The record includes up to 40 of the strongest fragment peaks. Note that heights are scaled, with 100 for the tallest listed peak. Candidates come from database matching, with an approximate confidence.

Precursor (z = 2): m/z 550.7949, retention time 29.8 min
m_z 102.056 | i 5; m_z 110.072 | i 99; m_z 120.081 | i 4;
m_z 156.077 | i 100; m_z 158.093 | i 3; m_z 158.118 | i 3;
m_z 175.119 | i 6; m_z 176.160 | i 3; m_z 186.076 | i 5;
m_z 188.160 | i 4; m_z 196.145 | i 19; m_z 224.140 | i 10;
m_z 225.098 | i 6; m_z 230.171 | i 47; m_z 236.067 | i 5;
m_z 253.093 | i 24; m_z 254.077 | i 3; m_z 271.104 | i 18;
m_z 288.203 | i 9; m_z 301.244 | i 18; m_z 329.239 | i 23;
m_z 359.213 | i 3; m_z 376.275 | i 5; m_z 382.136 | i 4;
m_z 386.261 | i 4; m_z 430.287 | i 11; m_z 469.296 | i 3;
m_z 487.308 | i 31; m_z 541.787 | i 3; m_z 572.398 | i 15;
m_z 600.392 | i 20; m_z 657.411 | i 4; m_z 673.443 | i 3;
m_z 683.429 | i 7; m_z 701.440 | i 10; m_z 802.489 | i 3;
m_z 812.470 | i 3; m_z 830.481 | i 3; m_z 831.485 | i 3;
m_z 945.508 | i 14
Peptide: [+229.1629]-VTGLTEDH
Confidence: high
Mass error: +3.6 ppm
Backbone bonds with an ion: 7 of 7
Protein: Titin (Ttn, A2ASS6)
Location: 25669-25676
Protein's organism: Mus musculus
Neutral mass: 1099.575 Da
Peak annotations: 102.056 -> imm E, 110.072 -> imm H, 156.077 -> y1, 230.171 -> tag ion, 253.093 -> y2-H2O, 271.104 -> y2, 301.244 -> a1, 329.239 -> b1, 382.136 -> y3-H2O, 430.287 -> b2, 469.296 -> b3-H2O, 487.308 -> b3, 541.787 -> p-H2O++, 572.398 -> a4, 600.392 -> b4, 673.443 -> a5, 683.429 -> b5-H2O, 701.440 -> b5, 802.489 -> a6, 812.470 -> b6-H2O, 830.481 -> b6, 945.508 -> b7

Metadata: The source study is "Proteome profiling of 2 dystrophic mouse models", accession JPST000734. Sample source (organism): Mus musculus. Cleaved with trypsin. Fragmentation: HCD; instrument: Q Exactive.